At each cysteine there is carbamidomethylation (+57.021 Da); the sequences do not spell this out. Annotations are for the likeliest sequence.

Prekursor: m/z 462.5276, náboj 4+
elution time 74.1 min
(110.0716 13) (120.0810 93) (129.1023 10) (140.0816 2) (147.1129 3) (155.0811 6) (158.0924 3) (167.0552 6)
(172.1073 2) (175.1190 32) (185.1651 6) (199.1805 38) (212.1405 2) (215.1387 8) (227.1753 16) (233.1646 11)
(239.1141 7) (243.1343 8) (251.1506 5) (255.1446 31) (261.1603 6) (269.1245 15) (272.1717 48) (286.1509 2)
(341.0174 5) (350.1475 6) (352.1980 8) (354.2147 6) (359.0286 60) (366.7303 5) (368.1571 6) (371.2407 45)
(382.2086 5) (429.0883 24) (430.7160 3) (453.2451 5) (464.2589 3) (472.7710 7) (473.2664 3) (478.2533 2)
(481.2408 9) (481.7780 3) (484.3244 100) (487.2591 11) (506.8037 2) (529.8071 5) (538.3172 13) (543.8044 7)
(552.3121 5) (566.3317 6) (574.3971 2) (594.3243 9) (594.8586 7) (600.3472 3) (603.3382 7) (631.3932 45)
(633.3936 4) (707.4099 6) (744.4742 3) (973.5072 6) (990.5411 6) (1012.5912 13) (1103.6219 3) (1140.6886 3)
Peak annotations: 175.1190: y(1) +R; 272.1717: y(2) +P; 371.2407: y(3) +V; 484.3244: y(4) +I; 631.3932: y(5) +F; 744.4742: y(6) +L; 1012.5912: y(9) +PGN; 506.8037: y(9)++; 1140.6886: y(10) +K; 227.1753: b(2) +IL; 594.3243: b(5) +ETH; 707.4099: b(6) +L; 1103.6219: b(10); 552.3121: b(10)++; 158.0924: y(1)-NH3; 255.1446: y(2)-NH3; 543.8044: b(10)-NH3++; 600.3472: b(11)-NH3++; 199.1805: a(2); 566.3317: a(5); 155.0811: int. PG; 215.1387: int. LE-CO; 233.1646: int. LF-CO; 239.1141: int. TH; 243.1343: int. LE; 251.1506: int. HL; 261.1603: int. LF; 269.1245: int. PGN; 350.1475: int. ETH-H2O; 352.1980: int. THL; 368.1571: int. ETH; 382.2086: int. PGNL; 481.2408: int. LETH; 110.0716: imm H; 120.0810: imm F
Call: ILETHLKPGNLFIVPR
ID confidence: 0.99
Modifications: none; Theoretical neutral mass: 1846.0829 Da; Share of listed intensity explained: 74%; Cleavages seen: 10 of 15; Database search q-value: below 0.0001; Source protein: Cupin type-1 domain-containing protein (LOC101264181, A0A3Q7JQU3); Location: 268-283; Taxon: Solanum lycopersicum

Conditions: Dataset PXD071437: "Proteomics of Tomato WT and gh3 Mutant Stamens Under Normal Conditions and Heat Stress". The origin of the sample is Solanum lycopersicum. The proteins had been digested by trypsin. Analysis was carried out on Q Exactive.